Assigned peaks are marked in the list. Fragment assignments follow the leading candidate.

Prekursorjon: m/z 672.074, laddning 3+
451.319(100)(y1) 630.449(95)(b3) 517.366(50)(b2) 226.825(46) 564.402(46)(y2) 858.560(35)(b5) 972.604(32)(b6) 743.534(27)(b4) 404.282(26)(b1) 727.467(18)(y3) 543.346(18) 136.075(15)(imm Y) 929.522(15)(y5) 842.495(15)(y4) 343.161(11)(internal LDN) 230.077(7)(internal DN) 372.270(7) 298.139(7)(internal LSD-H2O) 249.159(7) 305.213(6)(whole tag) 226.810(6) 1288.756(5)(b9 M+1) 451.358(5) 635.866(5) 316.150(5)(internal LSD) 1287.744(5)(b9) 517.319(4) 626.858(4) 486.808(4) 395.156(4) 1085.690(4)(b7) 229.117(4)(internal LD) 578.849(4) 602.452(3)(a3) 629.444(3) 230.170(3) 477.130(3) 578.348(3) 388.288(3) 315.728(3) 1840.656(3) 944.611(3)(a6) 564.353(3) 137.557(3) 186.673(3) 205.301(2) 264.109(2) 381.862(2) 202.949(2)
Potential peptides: {"[TMTpro]-VLLLDNLSDYIK[TMTpro]": 0.99}
Formula: C81[13C]14H158N16[15N]4O26; Calculated monoisotopic mass: 2013.2007 Da; Backbone bonds with an ion: 11 of 11; Observed mass: 2013.200 Da; Order not shown by the fragments: none

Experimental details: Digested with trypsin. Measurements were performed with Orbitrap Fusion Lumos as the instrument.